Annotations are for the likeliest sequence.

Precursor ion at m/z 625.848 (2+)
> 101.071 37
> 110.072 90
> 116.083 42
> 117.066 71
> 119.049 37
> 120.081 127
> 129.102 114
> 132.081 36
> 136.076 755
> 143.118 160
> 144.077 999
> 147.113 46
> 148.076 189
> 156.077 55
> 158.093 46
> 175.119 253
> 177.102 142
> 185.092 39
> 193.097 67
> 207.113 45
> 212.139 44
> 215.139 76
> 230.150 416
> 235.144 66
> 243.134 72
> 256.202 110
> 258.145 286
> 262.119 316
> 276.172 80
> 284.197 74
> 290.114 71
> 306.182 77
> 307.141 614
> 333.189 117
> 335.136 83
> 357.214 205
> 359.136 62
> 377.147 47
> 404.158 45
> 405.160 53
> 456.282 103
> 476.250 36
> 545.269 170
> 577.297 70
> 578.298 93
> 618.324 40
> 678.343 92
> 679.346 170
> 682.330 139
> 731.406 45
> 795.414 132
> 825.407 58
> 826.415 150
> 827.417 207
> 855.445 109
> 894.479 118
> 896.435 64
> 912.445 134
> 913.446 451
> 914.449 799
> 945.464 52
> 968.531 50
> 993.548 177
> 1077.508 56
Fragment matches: 175.119 = y1; 333.189 = y3; 545.269 = y5; 682.330 = y6; 795.414 = y7; 894.479 = y8; 993.548 = y9; 258.145 = b2; 357.214 = b3; 456.282 = b4; 158.093 = y1-NH3; 117.066 = a1; 230.150 = a2; 110.072 = imm H
Assignment: [Carbamidomethyl]-SIVVIHPDTGR
Match probability: 65%
Alternatives: none of these [35%]

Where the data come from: Organism: Homo sapiens. Conditions of this sample: material: skin stratum corneum (tape strip); clinical group: actinic keratosis lesion. Proteolysis was carried out with trypsin. The spectra come from Q Exactive, and fragmentation was by HCD.